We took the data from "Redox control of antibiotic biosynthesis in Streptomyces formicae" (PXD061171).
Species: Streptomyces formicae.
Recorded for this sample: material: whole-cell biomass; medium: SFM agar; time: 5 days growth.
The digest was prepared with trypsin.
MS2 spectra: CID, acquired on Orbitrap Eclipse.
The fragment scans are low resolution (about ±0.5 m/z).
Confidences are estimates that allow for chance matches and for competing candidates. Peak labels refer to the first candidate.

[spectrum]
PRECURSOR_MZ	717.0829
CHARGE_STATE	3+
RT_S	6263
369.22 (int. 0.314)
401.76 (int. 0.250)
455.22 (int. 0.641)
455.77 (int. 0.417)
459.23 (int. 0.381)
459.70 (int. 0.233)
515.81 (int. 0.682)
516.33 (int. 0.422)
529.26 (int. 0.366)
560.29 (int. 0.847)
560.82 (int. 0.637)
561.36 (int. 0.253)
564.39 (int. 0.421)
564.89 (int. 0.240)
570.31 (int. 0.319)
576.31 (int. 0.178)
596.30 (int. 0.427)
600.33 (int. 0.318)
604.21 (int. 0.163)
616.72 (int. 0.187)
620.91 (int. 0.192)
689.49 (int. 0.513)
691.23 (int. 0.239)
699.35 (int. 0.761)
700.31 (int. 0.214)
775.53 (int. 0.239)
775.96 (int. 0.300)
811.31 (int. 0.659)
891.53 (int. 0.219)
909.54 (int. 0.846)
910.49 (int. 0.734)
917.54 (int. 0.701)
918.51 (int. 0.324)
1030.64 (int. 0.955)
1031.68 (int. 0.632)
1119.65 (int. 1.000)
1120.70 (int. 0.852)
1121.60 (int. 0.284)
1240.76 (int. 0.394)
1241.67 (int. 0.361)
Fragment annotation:
369.22	y3+
529.26	y4+
600.33	y5+
699.35	y6+
909.54	y8+
455.22	y8++
1119.65	y10+
560.29	y10++
616.72	y11++
576.31	b3+
689.49	b4+
401.76	b5++
917.54	b6+
1030.64	b7+
564.39	b8++
1240.76	b9+
620.91	b9++
775.96	b12++
811.31	b13++
700.31	y6+ isotope
918.51	b6+ isotope
1031.68	b7+ isotope
1120.70	y10+ isotope
1241.67	b9+ isotope
Peptide call: (tmtpro)-EAALLDLPLPLVAC(cam)PPR (99%)
PTMs: a TMTpro tag on the N-terminus and carbamidomethylation on C14
Calculated mass: 2148.2301 Da
Matched intensity: 67%
Bond coverage: 11 of 16
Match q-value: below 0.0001
Precursor neutral mass: 2148.227 Da
Residues the ladder does not order: E1-A3, P10-L11, P15-R17